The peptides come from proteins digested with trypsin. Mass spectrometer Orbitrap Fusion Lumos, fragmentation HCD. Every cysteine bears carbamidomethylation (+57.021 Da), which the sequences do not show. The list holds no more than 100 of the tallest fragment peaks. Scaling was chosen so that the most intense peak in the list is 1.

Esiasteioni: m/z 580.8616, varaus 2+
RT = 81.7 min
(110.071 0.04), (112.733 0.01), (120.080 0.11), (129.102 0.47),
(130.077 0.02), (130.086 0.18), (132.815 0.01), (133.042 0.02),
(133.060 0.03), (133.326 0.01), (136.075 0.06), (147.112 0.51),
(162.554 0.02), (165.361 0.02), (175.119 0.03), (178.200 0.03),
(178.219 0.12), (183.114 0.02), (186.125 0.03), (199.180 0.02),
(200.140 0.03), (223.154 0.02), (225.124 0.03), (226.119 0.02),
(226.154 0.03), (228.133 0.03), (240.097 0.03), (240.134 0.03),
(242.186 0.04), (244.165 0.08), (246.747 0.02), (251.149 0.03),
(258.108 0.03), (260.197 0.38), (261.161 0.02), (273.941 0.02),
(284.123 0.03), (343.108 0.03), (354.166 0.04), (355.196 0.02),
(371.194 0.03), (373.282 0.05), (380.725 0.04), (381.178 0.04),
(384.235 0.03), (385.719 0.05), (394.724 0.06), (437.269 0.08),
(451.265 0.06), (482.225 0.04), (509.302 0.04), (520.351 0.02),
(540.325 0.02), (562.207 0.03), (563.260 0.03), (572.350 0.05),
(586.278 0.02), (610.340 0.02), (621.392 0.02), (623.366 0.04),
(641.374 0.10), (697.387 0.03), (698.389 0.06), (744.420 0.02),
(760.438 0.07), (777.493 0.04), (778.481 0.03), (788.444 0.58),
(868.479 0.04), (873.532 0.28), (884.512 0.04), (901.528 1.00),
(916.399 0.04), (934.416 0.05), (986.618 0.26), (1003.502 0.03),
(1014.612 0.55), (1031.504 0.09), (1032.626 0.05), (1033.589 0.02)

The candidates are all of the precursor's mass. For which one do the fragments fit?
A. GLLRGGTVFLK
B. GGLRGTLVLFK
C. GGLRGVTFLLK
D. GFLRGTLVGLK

Option C.

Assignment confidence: confident
Annotated peaks: 120.080 = imm. F | 129.102 = y1-H2O | 130.086 = y1-NH3 | 147.112 = y1 | 200.140 = a3 | 228.133 = b3 | 242.186 = y2-H2O | 260.197 = y2 | 261.161 = int. FL | 373.282 = y3 | 384.235 = b4 | 385.719 = b8-H2O++ | 394.724 = b8++ | 451.265 = b9++ | 520.351 = y4 | 540.325 = b6 | 572.350 = precursor-NH3++ | 621.392 = y5 | 623.366 = b7-H2O | 641.374 = b7 | 777.493 = y7 | 788.444 = b8 | 873.532 = a9 | 884.512 = b9-NH3 | 901.528 = b9 | 986.618 = a10 | 1014.612 = b10